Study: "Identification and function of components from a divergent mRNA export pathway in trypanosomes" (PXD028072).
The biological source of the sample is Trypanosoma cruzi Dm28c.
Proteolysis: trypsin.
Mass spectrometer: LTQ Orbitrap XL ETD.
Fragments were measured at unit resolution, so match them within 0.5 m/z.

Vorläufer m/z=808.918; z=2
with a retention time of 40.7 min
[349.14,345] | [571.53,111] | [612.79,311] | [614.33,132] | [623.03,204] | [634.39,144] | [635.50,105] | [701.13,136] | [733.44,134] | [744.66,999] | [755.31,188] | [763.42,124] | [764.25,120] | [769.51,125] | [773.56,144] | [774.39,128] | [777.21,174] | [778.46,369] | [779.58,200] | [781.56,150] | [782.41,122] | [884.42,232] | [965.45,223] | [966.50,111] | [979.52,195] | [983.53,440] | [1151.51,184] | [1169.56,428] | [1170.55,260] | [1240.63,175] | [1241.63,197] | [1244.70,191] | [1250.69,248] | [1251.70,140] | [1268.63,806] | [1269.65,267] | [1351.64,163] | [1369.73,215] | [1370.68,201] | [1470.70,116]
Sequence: ESGVPREEVWVTTK (99%)
Calculated monoisotopic mass: 1615.8206 Da | Explained intensity: 70% | Bond coverage: 10 of 13 | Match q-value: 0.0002 | Residues whose order the peaks leave open: G3-V4, P5-E7
Ion assignments:
[349.14,345] = y(3) | [571.53,111] = unknown | [612.79,311] = unknown | [614.33,132] = unknown | [623.03,204] = y(10)++ | [634.39,144] = y(5) | [635.50,105] = unknown | [701.13,136] = y(12)++ | [733.44,134] = y(6) | [744.66,999] = y(13)++ | [755.31,188] = b(7) | [763.42,124] = unknown | [764.25,120] = unknown | [769.51,125] = unknown | [773.56,144] = unknown | [774.39,128] = unknown | [777.21,174] = unknown | [778.46,369] = unknown | [779.58,200] = unknown | [781.56,150] = unknown | [782.41,122] = unknown | [884.42,232] = b(8) | [965.45,223] = b(9)-H2O | [966.50,111] = unknown | [979.52,195] = unknown | [983.53,440] = b(9) | [1151.51,184] = b(10)-H2O | [1169.56,428] = b(10) | [1170.55,260] = b(10) M+1 | [1240.63,175] = a(11) | [1241.63,197] = unknown | [1244.70,191] = y(10) | [1250.69,248] = b(11)-H2O | [1251.70,140] = b(11)-H2O M+1 | [1268.63,806] = b(11) | [1269.65,267] = b(11) M+1 | [1351.64,163] = b(12)-H2O | [1369.73,215] = b(12) | [1370.68,201] = b(12) M+1 | [1470.70,116] = b(13)